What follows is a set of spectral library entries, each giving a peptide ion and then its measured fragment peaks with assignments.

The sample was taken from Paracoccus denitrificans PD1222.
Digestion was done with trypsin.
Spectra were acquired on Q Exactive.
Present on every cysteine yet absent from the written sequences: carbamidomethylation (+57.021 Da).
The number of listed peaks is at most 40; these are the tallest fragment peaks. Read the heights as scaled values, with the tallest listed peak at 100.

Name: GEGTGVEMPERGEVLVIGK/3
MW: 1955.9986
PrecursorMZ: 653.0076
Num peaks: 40
141.07 59
143.12 10 int. IG-CO
147.11 30 y1
159.08 100 a2
171.11 12 int. IG
175.12 11
185.17 10
186.12 17 y2-H2O
187.07 70 b2
198.09 12
204.13 90 y2
227.10 9 int. PE
244.09 16 b3
286.14 10 int. GVE
299.13 11
317.22 58 y3
327.13 17 b4-H2O
345.14 11 b4
416.29 12 y4
483.22 12 b6-H2O
542.31 13
598.85 35 y11++
647.00 14 p-H2O+++
664.38 28 y12++
719.89 9 y13-H2O++
728.90 55 y13++
771.38 17
778.44 14 y14++
778.93 16 y14++ isotope
795.36 12
806.94 52 y15++
828.89 12
857.39 45
885.98 35 y17++
902.49 10
908.45 10
1140.58 11
1296.65 11
1409.75 11
1454.73 10
ID confidence: secure, 99%

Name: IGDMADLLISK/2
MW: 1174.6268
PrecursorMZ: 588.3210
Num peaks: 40
84.05 3
84.08 6 immonium K-NH3
86.10 100 immonium L/I
101.07 3
102.06 4
104.05 5 immonium M
110.07 12
120.08 13
129.10 8 y1-H2O
130.09 3 y1-NH3
136.08 6
143.12 6 a2
147.11 6 y1
157.13 4
159.09 4
166.06 4
171.11 11 b2
175.12 5
185.13 3
187.14 7
204.13 3
229.12 3 int. DL
234.14 10 y2
251.15 7
272.18 4
286.14 16 b3
300.16 3 int. ADL
322.19 4
341.18 5
347.23 6 y3
413.24 4 int. ADLL
460.32 3 y4
573.39 3 y5
603.25 3 b6
688.43 5
716.33 4 b7
759.46 8 y7
890.50 3 y8
1005.53 5 y9
1062.55 12 y10
ID confidence: secure, 99%